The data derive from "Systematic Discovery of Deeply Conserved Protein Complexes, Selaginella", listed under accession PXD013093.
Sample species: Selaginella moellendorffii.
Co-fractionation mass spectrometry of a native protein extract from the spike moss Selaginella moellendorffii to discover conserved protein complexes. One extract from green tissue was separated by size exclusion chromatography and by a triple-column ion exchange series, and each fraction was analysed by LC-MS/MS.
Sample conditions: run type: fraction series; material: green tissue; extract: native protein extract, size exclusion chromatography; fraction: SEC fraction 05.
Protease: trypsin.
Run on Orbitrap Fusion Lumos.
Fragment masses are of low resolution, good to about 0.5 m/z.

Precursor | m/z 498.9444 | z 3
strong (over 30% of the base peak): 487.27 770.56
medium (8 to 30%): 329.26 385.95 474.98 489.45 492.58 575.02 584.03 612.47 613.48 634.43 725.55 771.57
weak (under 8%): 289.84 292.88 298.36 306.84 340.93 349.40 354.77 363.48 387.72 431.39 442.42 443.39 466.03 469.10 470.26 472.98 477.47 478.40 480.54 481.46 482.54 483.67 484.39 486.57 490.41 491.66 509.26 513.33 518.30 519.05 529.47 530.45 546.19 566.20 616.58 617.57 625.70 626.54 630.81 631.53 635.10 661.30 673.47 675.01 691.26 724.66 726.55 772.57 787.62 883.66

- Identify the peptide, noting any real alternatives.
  {"VKGNNVIPNQHFK": "99%"}

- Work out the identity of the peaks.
  y6++: 385.95
y3: 431.39
b5: 513.33
b6: 612.47
b6 isotope: 613.48
y11++: 634.43
y5: 673.47
b7: 725.55
b7 isotope: 726.55
y6: 770.56
y6 isotope: 771.57
y7: 883.66